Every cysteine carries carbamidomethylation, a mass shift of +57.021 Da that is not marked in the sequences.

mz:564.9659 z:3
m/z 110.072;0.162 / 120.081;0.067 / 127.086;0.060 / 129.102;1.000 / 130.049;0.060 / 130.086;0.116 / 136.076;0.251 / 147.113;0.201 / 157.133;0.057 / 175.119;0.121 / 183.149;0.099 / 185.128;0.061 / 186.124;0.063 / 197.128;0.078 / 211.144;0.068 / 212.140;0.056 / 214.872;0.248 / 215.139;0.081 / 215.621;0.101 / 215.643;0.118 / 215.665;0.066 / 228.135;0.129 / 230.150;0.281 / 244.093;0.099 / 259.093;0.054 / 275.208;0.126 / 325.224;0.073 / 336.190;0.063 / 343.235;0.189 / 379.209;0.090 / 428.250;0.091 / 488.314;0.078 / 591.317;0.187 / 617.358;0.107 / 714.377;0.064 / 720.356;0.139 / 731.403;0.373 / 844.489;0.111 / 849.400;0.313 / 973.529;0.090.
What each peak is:
- y1 +K, 147.113
- y2 +K, 275.208
- y4 +NV, 488.314
- y5 +E, 617.358
- y6 +N, 731.403
- y7 +L, 844.489
- y8 +E, 973.529
- b4, 428.250
- b5 +Y, 591.317
- b6 +E, 720.356
- b7 +E, 849.400
- y1-H2O, 129.102
- y1-NH3, 130.086
- y6-NH3, 714.377
- Imm-Y, 136.076
Sequence: KALDYEELNENVKK (0.99)
Precursor error: +1.7 ppm; Intensity explained: 56%; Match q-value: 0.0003; Protein: Alanine aminotransferase 2 (BRADI_1g59220v3, A0A2K2DSF5); Precursor neutral mass: 1691.876 Da; Residues whose order the peaks leave open: K1-D4, N11-V12

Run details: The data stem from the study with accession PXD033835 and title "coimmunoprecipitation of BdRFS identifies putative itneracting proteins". Origin (species): Brachypodium distachyon. The sample: material: leaf; health: healthy; extract: co-immunoprecipitation eluate, in-gel trypsin digest. The digest was prepared with trypsin. The mass spectrometer was Q Exactive HF. Charge deconvolution was applied to those fragments whose charge was readable.